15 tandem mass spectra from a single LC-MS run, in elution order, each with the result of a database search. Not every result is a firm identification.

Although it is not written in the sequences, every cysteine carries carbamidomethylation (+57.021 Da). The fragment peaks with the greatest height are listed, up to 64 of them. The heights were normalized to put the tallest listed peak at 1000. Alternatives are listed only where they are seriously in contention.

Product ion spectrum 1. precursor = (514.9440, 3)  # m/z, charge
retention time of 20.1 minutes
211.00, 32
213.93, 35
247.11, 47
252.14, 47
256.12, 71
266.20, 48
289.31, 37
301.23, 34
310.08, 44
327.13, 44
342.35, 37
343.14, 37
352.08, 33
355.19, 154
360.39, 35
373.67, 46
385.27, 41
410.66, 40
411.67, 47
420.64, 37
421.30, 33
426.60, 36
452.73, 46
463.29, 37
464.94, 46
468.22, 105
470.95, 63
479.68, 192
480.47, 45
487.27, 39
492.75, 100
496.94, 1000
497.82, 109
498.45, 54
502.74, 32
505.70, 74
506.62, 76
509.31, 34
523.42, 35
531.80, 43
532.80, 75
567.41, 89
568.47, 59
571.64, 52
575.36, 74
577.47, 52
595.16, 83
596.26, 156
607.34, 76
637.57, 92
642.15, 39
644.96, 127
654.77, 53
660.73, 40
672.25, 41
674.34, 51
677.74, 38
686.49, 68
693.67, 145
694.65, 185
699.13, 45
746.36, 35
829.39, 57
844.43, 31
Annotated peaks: none made
Potential peptides: no reliable match

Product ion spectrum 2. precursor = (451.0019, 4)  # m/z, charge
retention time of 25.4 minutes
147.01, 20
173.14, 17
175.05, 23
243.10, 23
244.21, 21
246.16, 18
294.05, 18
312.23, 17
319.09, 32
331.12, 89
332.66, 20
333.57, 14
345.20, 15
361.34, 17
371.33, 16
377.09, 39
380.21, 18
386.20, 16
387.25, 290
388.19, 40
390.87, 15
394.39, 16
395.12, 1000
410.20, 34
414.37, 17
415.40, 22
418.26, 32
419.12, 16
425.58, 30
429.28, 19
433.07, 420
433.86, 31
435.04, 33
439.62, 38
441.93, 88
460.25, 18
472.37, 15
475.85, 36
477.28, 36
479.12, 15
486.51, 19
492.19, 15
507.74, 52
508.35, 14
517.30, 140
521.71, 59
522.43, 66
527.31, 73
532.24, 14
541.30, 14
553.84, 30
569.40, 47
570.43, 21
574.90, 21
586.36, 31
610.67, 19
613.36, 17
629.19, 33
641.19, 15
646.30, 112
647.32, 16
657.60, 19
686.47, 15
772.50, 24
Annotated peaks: 175.05 is y1; 517.30 is y4; 646.30 is y5; 527.31 is b5; 521.71 is b10^2; 647.32 is y5 13C
Potential peptides:
* GRTVLHGIAHIEEVNR	98%
Mass error: +1.7 ppm | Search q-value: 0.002

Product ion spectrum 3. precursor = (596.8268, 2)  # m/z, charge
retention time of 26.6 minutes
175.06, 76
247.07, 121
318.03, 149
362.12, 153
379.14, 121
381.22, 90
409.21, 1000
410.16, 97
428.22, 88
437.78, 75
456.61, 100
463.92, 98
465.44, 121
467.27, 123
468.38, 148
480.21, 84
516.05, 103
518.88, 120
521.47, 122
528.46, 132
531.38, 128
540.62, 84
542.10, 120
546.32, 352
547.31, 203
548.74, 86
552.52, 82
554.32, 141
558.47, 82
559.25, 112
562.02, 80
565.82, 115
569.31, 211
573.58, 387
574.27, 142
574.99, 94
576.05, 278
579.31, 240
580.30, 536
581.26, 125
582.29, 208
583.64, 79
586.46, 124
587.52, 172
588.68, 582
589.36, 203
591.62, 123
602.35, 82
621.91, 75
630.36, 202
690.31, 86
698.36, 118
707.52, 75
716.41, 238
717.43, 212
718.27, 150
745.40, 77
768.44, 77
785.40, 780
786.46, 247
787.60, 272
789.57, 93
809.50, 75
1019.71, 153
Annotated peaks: none made
Potential peptides: unknown

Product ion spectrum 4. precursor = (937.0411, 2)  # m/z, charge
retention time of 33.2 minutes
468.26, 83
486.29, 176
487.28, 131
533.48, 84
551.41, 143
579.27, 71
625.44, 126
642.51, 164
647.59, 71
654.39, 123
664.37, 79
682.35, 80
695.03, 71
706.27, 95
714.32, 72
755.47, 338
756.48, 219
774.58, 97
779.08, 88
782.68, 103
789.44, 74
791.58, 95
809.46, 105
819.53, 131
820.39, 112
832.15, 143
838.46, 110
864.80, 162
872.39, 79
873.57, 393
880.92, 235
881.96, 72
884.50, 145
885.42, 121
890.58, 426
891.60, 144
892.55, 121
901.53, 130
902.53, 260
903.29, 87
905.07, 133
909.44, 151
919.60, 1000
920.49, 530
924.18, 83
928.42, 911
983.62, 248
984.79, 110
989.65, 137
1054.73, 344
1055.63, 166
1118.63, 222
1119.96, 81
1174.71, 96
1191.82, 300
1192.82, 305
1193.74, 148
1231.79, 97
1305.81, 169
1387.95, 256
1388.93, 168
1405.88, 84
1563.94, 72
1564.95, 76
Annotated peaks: none made
Potential peptides: no confident match

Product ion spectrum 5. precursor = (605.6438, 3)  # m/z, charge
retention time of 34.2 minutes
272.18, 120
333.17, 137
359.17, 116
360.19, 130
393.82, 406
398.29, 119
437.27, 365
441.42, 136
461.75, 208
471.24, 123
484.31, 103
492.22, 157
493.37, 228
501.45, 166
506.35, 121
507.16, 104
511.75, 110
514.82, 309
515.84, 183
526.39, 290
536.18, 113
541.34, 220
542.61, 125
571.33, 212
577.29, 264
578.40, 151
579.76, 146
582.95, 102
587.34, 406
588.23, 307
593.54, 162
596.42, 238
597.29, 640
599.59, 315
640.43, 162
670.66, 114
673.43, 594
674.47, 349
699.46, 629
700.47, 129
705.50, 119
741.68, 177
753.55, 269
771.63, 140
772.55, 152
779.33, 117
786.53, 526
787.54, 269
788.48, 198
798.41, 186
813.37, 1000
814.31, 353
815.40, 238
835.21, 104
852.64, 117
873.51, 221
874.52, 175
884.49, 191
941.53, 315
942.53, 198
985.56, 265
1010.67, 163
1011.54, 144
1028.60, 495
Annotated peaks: none made
Potential peptides: no reliable match

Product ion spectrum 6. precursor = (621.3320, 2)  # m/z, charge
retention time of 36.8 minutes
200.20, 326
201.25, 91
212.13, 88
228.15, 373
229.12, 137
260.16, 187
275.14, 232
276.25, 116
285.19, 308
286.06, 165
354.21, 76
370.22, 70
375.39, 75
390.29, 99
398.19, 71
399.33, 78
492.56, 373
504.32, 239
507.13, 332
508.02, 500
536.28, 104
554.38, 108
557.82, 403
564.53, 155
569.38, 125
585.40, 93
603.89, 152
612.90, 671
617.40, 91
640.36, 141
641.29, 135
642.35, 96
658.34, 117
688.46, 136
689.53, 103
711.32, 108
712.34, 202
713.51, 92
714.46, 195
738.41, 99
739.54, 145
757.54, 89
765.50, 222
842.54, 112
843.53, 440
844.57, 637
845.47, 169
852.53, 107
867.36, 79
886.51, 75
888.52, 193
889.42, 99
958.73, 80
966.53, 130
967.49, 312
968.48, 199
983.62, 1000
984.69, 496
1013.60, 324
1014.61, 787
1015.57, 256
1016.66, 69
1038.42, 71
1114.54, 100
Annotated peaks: 375.39 is y3; 504.32 is y4; 617.40 is y5; 688.46 is y6; 888.52 is y8; 564.53 is y11^2; 212.13 is b2; 354.21 is b4; 554.38 is b6; 738.41 is b8; 867.36 is b9; 536.28 is b6-H2O; 889.42 is y8 13C
Potential peptides:
* NPAASLALEAER	70%
* something else	30%

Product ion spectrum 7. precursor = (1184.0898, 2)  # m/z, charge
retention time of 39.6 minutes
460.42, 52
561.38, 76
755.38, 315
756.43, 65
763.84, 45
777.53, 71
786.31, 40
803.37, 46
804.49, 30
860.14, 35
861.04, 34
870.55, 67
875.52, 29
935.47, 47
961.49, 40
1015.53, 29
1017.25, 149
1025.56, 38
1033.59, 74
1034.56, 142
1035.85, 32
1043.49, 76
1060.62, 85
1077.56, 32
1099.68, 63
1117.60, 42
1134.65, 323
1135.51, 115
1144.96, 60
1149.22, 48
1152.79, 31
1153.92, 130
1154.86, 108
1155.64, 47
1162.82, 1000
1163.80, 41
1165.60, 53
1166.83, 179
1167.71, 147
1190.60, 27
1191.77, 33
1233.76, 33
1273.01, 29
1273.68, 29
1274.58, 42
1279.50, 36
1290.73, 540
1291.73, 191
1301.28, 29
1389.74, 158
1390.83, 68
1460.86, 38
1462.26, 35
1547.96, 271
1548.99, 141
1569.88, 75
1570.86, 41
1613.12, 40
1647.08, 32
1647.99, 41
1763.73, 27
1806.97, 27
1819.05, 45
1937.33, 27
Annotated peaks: none made
Potential peptides: no peptide assigned

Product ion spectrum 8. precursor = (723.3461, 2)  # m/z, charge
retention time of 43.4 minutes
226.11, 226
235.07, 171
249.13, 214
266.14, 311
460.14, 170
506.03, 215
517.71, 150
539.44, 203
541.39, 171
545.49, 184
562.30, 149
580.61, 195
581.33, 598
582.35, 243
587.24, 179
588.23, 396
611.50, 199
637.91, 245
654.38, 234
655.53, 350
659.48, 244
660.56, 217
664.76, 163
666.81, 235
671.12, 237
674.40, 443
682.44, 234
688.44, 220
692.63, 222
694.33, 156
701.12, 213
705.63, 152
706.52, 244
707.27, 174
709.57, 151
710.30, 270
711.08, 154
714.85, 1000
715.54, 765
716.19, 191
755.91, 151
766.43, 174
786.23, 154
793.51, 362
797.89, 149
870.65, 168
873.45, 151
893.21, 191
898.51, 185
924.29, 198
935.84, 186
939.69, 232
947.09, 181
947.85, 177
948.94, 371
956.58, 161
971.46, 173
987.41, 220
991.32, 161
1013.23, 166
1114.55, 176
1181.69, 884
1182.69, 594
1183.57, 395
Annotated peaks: none made
Potential peptides: no reliable match

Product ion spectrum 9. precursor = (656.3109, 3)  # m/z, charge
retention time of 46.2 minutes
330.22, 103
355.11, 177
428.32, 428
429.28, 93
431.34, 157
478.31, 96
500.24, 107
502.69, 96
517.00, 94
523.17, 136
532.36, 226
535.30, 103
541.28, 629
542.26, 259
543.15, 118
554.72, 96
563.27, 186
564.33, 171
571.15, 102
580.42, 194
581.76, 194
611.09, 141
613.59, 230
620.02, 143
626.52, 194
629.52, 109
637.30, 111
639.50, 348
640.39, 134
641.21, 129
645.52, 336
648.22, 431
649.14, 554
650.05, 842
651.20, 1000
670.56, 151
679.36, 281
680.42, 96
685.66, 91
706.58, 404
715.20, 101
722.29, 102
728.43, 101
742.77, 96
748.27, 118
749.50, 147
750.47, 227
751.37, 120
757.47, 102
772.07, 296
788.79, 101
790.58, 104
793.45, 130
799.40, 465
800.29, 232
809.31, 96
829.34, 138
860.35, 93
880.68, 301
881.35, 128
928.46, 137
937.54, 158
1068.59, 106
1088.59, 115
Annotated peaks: none made
Potential peptides: not identified

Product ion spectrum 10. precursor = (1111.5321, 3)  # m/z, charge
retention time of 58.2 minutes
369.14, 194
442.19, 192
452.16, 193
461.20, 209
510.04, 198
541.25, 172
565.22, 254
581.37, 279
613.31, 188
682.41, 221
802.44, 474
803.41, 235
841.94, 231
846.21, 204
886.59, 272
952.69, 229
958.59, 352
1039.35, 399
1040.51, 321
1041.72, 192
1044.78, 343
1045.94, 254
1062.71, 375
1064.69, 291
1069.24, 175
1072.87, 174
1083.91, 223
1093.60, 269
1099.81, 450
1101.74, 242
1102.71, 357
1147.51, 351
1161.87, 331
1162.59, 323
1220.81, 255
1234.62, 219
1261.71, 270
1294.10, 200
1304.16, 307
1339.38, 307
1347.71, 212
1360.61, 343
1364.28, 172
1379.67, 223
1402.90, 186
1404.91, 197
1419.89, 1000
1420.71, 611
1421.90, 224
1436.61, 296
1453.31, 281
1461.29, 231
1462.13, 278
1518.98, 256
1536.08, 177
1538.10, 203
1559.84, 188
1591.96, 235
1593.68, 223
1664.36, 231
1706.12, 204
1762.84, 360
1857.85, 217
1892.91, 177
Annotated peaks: none made
Potential peptides: no peptide assigned

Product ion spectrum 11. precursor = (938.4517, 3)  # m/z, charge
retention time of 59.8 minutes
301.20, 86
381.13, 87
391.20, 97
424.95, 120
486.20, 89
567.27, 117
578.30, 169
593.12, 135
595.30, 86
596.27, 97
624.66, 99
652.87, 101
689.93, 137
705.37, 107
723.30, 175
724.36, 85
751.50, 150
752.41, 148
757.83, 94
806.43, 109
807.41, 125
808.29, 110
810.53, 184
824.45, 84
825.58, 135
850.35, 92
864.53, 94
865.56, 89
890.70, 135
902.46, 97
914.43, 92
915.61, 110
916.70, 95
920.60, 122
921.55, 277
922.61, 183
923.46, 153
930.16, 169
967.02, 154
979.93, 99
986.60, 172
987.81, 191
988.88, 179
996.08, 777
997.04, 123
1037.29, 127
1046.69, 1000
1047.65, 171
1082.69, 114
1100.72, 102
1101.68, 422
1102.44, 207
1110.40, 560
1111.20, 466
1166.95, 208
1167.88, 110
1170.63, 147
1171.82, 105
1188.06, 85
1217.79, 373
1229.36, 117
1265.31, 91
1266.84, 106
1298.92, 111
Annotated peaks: 424.95 is y7^2; 652.87 is y12^2; 967.02 is y17^2; 1110.40 is y20^2; 1166.95 is y21^2; 381.13 is b3; 595.30 is b5; 723.30 is b6; 824.45 is b7; 902.46 is y8-NH3; 705.37 is b6-H2O; 807.41 is b7-NH3; 567.27 is a5 or y10^2; 724.36 is b6 13C
Potential peptides:
* YGCTLQTGAQDQWGNITAGAEFIRR	90%
Mass error: -0.7 ppm | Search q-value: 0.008

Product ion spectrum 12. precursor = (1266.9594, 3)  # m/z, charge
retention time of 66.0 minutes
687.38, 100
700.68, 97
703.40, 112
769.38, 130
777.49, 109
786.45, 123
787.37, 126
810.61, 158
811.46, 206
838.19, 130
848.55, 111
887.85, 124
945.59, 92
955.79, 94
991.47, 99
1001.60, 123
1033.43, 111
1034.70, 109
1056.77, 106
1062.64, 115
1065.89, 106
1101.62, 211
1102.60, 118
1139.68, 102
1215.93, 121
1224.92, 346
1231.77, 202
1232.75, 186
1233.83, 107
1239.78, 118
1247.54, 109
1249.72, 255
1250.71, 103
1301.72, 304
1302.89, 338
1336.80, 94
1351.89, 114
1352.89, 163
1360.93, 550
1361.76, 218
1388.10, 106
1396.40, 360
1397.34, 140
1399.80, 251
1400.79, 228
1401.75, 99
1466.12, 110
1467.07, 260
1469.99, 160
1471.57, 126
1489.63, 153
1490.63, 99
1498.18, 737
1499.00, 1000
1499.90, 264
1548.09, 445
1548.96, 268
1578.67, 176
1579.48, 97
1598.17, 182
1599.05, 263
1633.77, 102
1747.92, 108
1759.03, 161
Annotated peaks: none made
Potential peptides: unassigned

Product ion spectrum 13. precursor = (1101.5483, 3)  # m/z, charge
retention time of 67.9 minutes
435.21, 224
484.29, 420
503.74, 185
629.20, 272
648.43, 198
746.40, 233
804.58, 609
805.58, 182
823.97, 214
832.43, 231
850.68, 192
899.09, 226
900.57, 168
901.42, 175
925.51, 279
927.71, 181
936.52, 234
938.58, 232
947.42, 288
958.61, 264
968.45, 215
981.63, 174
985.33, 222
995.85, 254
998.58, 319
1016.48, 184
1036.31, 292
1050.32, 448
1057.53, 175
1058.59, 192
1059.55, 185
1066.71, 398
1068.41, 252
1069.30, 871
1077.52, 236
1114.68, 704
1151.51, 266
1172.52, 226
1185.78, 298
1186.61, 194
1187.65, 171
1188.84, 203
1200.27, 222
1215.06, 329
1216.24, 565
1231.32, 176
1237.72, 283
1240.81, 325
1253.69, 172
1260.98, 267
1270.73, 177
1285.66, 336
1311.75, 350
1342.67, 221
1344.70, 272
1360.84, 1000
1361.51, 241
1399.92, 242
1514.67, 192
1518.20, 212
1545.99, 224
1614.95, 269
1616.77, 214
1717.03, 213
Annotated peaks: 435.21 is y3; 804.58 is y7; 936.52 is y17^2; 1050.32 is y20^2; 1114.68 is y21^2; 1215.06 is y23^2; 1036.31 is y29^3; 1068.41 is y30^3; 484.29 is b5; 746.40 is b7; 1616.77 is b16; 927.71 is y17-H2O^2; 1057.53 is b10-NH3; 1342.67 is b13-NH3; 1240.81 is b24-H2O^2; 805.58 is y7 13C
Potential peptides:
* VPTGEVYQSIEGVAGELGCHLVSDGGVRPYR isolated at M+1	90%

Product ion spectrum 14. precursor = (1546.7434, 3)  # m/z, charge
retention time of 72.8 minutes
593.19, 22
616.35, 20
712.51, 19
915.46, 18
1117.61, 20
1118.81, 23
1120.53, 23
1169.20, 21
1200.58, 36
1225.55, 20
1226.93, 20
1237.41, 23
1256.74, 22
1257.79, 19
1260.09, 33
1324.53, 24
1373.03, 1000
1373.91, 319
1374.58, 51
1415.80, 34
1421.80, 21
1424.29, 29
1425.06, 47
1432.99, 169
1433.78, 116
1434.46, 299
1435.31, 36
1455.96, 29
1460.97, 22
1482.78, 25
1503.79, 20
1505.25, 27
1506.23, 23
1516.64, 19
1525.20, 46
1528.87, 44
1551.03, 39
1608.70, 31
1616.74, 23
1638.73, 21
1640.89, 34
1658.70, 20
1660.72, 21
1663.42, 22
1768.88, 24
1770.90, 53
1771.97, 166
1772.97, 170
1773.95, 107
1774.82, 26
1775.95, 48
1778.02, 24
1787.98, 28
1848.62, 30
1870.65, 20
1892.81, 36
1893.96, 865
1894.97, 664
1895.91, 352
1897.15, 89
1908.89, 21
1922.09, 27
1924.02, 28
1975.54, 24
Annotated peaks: none made
Potential peptides: not identified

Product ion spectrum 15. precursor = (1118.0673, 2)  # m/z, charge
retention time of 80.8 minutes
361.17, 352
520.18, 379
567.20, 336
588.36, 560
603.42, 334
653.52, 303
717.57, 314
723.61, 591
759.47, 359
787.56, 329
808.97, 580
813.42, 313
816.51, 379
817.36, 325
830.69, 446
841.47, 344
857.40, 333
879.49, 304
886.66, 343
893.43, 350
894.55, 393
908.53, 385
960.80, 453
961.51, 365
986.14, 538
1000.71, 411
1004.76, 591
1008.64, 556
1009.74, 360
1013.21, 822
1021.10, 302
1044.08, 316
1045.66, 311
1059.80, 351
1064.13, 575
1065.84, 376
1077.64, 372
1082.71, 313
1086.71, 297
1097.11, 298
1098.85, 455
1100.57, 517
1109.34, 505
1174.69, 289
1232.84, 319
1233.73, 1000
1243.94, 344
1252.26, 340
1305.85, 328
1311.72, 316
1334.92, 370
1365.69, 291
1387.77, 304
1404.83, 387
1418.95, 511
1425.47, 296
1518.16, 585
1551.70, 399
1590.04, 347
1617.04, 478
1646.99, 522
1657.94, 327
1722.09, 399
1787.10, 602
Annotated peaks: none made
Potential peptides: none found

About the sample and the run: Sampled organism(s): Cutibacterium granulosum DSM 20700. The digesting enzyme was trypsin. Spectra were recorded on Orbitrap Fusion Lumos using CID fragmentation. Fragments were measured at unit resolution, so match them within 0.5 m/z.